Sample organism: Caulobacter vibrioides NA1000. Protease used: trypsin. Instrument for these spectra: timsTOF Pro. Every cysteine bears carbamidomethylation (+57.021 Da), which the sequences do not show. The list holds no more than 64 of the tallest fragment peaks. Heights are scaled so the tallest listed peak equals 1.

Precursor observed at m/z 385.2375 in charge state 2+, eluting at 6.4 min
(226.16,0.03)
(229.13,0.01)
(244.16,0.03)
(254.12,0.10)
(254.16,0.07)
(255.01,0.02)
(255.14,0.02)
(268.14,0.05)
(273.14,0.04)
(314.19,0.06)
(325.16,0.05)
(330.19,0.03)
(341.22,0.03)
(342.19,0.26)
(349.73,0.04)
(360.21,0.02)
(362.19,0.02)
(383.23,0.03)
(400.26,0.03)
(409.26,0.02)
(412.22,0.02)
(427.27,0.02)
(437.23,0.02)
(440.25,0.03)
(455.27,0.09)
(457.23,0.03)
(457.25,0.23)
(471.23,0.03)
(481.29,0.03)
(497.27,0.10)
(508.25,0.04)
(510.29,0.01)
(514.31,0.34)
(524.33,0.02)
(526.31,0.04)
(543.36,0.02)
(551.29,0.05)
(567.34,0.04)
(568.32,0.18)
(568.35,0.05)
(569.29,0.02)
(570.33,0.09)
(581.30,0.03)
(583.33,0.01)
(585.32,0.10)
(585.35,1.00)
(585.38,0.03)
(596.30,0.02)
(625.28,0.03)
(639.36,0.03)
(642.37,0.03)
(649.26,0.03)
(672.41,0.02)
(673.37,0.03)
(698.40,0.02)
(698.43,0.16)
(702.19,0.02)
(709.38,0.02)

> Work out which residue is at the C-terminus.
The residue is lysine (K).

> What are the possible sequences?
ALANRPK
Conf.: 99%

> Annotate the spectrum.
mz,ion
585.35,y5
514.31,y4
568.32,y5-NH3
698.43,y6
497.27,y4-NH3
455.27,int LANR
254.16,int RP
526.31,b5
400.26,y3
226.16,y2-H2O
244.16,y2
383.23,y3-NH3
255.14,b5-NH3²⁺

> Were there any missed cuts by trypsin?
Zero missed sites.

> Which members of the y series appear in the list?
y2, y3, y4, y5 and y6.

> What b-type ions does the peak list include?
b5.

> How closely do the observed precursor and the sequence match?
The error is -0.2 ppm relative to the theoretical m/z of 385.2376.